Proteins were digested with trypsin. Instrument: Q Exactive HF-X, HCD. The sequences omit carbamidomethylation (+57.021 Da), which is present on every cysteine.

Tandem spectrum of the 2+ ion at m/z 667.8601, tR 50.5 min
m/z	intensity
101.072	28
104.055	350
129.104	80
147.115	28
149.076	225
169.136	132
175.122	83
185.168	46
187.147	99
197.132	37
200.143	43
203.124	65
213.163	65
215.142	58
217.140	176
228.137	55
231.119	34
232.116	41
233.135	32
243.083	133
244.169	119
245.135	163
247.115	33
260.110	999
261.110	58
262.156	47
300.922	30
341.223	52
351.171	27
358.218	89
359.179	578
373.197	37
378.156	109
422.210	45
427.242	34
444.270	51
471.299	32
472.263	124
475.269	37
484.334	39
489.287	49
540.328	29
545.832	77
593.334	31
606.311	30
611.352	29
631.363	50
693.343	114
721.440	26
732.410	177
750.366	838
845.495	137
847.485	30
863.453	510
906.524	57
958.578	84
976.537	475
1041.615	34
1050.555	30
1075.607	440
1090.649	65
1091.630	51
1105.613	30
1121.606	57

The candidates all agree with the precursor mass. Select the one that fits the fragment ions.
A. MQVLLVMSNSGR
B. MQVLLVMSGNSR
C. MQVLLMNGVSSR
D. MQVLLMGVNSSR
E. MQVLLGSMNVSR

Answer E: MQVLLGSMNVSR. Matched ions (b and y): 8 for A, 9 for B, 9 for C, 9 for D and 12 for E.

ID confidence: 99%
Fragment ions: 175.12 y1; 262.16 y2; 475.27 y4; 606.31 y5; 693.34 y6; 750.37 y7; 863.45 y8; 976.54 y9; 1075.61 y10; 260.11 b2; 359.18 b3; 472.26 b4; 593.33 y11-H2O++; 243.08 b2-NH3; 232.12 a2; 444.27 a4; 185.17 int(VL-CO); 200.14 int(QV-CO); 213.16 int(VL); 228.14 int(QV); 341.22 int(QVL); 101.07 Q immonium; 104.06 M immonium